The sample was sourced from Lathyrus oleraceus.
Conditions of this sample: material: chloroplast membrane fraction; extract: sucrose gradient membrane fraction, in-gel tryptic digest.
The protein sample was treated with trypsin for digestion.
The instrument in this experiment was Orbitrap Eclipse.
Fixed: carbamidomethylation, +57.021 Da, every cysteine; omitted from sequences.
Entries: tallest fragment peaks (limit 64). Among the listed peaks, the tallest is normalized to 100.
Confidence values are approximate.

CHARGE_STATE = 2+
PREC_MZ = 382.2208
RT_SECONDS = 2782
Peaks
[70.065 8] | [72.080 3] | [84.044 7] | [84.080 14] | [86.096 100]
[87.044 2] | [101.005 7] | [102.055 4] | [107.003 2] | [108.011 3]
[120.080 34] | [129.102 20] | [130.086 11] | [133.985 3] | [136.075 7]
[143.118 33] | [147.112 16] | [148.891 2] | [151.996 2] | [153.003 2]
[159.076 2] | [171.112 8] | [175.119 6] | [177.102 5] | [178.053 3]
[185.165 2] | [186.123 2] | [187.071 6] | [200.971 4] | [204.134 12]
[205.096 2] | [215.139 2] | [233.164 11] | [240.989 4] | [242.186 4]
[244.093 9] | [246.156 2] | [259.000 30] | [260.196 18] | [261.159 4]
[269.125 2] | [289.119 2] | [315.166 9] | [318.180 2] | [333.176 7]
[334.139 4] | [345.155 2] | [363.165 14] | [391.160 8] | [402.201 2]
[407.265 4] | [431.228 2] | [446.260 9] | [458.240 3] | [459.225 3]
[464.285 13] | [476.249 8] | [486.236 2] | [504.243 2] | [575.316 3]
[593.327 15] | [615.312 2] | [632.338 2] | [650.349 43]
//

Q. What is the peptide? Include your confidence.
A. LGEGFLK
Probability: 98%

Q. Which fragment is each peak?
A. Imm-E-H2O 84.044 | Imm-K-NH3 84.080 | Imm-L/I 86.096 | Imm-E 102.055 | Imm-F 120.080 | y1-H2O 129.102 | y1-NH3 130.086 | a2 143.118 | y1 147.112 | internal GE-CO 159.076 | b2 171.112 | internal GF-CO 177.102 | internal GE 187.071 | internal GF 205.096 | internal FL-CO 233.164 | y2-H2O 242.186 | internal GEG 244.093 | y2 260.196 | internal FL 261.159 | internal GFL 318.180 | internal EGF 334.139 | internal GEGF 391.160 | y3 407.265 | y4 464.285 | a5 476.249 | b5-H2O 486.236 | b5 504.243 | y5-H2O 575.316 | y5 593.327 | y6-H2O 632.338 | y6 650.349

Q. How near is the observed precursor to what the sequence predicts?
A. Expected m/z 382.2211; deviation -0.7 ppm.